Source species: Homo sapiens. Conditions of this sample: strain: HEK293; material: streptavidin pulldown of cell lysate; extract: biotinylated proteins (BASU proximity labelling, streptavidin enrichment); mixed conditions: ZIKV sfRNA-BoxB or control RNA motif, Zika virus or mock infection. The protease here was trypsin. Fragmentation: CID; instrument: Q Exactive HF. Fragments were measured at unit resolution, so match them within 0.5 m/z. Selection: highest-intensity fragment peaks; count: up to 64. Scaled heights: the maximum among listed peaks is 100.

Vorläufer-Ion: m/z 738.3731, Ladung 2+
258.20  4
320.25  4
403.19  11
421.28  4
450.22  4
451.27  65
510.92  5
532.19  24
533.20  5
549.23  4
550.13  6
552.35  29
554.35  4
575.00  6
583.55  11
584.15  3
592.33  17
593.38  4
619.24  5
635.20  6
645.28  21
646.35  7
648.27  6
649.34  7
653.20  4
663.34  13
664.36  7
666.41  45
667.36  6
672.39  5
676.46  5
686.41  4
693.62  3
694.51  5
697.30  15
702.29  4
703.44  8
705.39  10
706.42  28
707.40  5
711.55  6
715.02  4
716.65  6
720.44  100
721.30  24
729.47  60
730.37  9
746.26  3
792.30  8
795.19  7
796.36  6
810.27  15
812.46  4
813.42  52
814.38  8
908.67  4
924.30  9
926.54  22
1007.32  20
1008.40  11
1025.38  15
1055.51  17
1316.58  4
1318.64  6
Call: EYQELM(+15.99)NTK(+304.21)
Probability correct: 99%
Modified residues: oxidation on M6 and a TMTpro tag on K9 | Elemental formula: C57[13C]7H103N13[15N]2O22S | Calculated mass: 1474.7298 Da | Precursor mass error: +1.2 ppm | Share of listed intensity explained: 57% | Cleavages seen: 7 of 8 | Source protein: Keratin, type II cytoskeletal 5 (KRT5, P13647) | Protein positions: 452-460 | Taxon: Homo sapiens | Observed mass: 1474.732 Da | Order not fixed by the main ion series: E1-Y2
Fragment matches: 451.27 y1+, 552.35 y2+, 666.41 y3+, 813.42 y4+, 926.54 y5+, 1055.51 y6+, 592.33 y7++, 421.28 b3+, 550.13 b4+, 663.34 b5+, 810.27 b6+, 924.30 b7+, 1025.38 b8+, 648.27 y3-H2O+, 649.34 y3-NH3+, 403.19 b3-H2O+, 532.19 b4-H2O+, 645.28 b5-H2O+, 792.30 b6-H2O+, 1007.32 b8-H2O+, 729.47 prec-H2O++, 664.36 b5+ 13C, 667.36 y3+ 13C, 814.38 y4+ 13C